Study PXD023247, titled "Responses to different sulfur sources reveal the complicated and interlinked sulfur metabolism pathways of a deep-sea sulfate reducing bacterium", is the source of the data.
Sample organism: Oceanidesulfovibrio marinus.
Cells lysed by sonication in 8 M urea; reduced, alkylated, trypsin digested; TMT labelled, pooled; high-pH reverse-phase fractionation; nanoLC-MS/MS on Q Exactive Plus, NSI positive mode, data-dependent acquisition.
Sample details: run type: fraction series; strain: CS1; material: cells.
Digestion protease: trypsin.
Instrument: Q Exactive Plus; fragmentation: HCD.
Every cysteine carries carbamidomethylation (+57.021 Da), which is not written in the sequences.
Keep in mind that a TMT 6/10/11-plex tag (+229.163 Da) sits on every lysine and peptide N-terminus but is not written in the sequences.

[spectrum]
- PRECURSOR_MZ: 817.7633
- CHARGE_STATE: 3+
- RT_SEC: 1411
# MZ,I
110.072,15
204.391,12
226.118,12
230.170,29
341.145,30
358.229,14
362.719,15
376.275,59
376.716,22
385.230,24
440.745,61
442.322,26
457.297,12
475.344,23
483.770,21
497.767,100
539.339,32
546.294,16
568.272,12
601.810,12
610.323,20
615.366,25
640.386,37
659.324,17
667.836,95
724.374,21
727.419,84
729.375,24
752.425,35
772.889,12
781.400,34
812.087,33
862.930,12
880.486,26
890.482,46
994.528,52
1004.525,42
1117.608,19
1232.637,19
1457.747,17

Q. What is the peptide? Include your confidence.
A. QVGTHQNPQDLNYSTYK
Estimated confidence: 0.99

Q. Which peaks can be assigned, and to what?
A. y1 (376.275), y2 (539.339), y3 (640.386), y4 (727.419), y5 (890.482), y6 (1004.525), y7 (1117.608), y8 (1232.637), y10 (1457.747), y10++ (729.375), b1 (358.229), b2 (457.297), b4 (615.366), b5 (752.425), b5++ (376.716), b6 (880.486), b6++ (440.745), b7 (994.528), b7++ (497.767), b8++ (546.294), b9++ (610.323), b10++ (667.836), b11++ (724.374), b12++ (781.400), b13++ (862.930), b9-NH3++ (601.810), b10-NH3++ (659.324), b12-NH3++ (772.889), precursor-NH3+++ (812.087), int PQ (226.118), int PQD (341.145), int PQDLN (568.272), imm(H) (110.072), intact tag (230.170)

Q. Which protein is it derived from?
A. Formate dehydrogenase (DQK91_10885, A0A6P1ZG33), residues 35 to 51.

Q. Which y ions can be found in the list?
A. y1, y2, y3, y4, y5, y6, y7, y8 and y10.

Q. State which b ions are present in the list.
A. b1, b2, b4, b5, b6, b7, b8, b9, b10, b11, b12 and b13.